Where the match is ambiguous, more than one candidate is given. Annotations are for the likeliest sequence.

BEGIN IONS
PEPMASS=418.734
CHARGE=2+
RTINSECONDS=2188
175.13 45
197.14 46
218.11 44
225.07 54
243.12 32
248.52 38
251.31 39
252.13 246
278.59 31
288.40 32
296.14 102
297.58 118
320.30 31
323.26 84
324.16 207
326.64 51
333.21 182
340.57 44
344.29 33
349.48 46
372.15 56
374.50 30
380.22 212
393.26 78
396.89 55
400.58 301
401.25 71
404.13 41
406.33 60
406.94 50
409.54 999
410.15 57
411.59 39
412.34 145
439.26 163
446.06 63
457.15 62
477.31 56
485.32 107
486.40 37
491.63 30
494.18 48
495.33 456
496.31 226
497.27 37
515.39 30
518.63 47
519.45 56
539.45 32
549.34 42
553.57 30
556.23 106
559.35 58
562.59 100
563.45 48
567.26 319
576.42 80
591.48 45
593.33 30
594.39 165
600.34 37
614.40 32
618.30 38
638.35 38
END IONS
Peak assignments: 252.13 y2; 323.26 y3; 380.22 y4; 495.33 y5; 594.39 y6; 243.12 b2; 457.15 b4; 477.31 y5-H2O; 576.42 y6-H2O; 225.07 b2-H2O; 324.16 b3-H2O; 439.26 b4-H2O; 567.26 b6-H2O; 409.54 precursor-H2O++
Suggested sequence: ELVDGAPK(+8) (prob. 99%)
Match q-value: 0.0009; Protein match: Large ribosomal subunit protein bL12 (rplL, A6QEJ2); Position in protein: 87-94; Species: Staphylococcus aureus; Observed mass: 835.453 Da; Order taken from the database: E1-L2, P7-K8

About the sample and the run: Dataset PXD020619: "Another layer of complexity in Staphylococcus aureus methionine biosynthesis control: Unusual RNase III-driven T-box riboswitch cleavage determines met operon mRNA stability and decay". The sample was taken from Staphylococcus aureus subsp. aureus str. Newman. Enzymatic digestion was performed using trypsin. Fragment ions were generated by CID. Low-resolution MS/MS; allow 0.5 m/z on fragment masses.